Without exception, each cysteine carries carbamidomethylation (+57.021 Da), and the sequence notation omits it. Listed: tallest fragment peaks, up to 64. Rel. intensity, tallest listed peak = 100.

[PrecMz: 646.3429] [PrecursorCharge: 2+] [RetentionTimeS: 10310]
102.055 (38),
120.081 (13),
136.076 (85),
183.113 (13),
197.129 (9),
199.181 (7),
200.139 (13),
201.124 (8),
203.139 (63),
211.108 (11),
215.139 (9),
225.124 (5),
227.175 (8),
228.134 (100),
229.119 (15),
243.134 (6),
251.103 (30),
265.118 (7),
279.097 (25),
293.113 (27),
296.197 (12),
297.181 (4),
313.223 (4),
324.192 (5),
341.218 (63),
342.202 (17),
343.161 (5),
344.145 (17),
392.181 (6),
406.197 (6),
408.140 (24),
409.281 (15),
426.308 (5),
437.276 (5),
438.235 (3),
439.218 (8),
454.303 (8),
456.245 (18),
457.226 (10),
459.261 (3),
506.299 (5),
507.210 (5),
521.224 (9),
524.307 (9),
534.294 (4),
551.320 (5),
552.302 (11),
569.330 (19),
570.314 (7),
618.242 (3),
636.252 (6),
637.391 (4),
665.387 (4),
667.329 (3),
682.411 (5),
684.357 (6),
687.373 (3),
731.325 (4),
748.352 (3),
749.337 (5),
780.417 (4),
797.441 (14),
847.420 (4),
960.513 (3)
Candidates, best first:
#1 LNLLDLDYELA, 98%
Chemical formula: C59H94N12O20 | Precursor mass error: +0.4 ppm | Matched intensity: 83% | Backbone bonds with an ion: 8 of 10 | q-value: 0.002
Peak labels: 102.055 is immonium E; 136.076 is immonium Y; 199.181 is int. LL-CO; 200.139 is a_2; 201.124 is int. LD-CO; 203.139 is y_2; 211.108 is b_2-NH3; 215.139 is int. EL-CO; 225.124 is int. EL-H2O; 227.175 is int. LL; 228.134 is b_2; 229.119 is int. LD; 243.134 is int. EL; 251.103 is int. DY-CO; 265.118 is int. YE-CO; 279.097 is int. DY; 293.113 is int. YE; 313.223 is a_3; 324.192 is b_3-NH3; 341.218 is b_3; 342.202 is int. LLD; 344.145 is int. DLD; 392.181 is int. LDY; 406.197 is int. YEL; 408.140 is int. DYE; 426.308 is a_4; 437.276 is b_4-NH3; 454.303 is b_4; 456.245 is int. NLLD; 457.226 is int. LDLD; 507.210 is int. DLDY; 521.224 is int. LDYE; 551.320 is b_5-H2O; 552.302 is b_5-NH3; 569.330 is b_5; 665.387 is b_6-NH3; 682.411 is b_6; 780.417 is b_7-NH3; 797.441 is b_7; 960.513 is b_8

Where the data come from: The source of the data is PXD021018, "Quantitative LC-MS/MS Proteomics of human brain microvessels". Organism(s): Homo sapiens. Label-free quantitative proteomics of microvessels isolated from human brain samples to measure drug-metabolizing enzymes, transporters and other proteins for use in physiologically based pharmacokinetic models. The samples are individual donor brains. Experimental condition: material: brain microvessels; extract: tryptic peptides (FASP). The peptides come from proteins digested with trypsin. Note that the data were acquired on Q Exactive HF with HCD fragmentation.